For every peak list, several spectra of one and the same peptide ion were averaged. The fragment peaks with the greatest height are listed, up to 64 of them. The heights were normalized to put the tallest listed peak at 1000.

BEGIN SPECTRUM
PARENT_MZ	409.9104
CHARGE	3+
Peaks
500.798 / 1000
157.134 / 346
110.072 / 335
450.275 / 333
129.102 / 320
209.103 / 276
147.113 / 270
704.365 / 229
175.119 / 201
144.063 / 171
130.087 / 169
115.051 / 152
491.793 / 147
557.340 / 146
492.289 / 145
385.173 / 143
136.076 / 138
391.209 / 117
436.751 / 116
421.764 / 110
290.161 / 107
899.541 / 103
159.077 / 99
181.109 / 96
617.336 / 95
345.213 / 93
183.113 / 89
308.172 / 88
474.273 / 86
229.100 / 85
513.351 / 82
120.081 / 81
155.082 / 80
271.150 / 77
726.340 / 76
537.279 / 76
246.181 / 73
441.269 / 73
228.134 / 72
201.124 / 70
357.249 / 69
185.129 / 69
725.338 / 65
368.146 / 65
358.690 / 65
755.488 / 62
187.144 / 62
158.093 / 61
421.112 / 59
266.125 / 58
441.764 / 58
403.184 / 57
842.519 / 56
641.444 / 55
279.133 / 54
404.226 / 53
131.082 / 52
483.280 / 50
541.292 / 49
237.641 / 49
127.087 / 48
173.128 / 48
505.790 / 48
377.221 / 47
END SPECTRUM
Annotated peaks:
147.113: y1 +K
357.249: y3 +PL
513.351: y4 +R
641.444: y5 +K
755.488: y6 +N
842.519: y7 +S
421.764: y7++
899.541: y8 +G
450.275: y8++
500.798: y9++ +T
557.340: y10++ +I
115.051: b1 +(carb)-A
228.134: b2 +I
129.102: y1-H2O
130.087: y1-NH3
441.269: y8-H2O++
441.764: y8-NH3++
491.793: y9-H2O++
492.289: y9-NH3++
131.082: internal-TG-CO
159.077: internal-TG
Rank 1: (carb)-AITGSNKRPLK
Reliability: firm, 99%
Modified residues: carbamylation on the N-terminus
Calculated mass: 1226.7095 Da
Share of listed intensity explained: 45%
Organism: Escherichia coli

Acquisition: The biological material was derived from Escherichia coli. The experiment used HCD for fragmentation.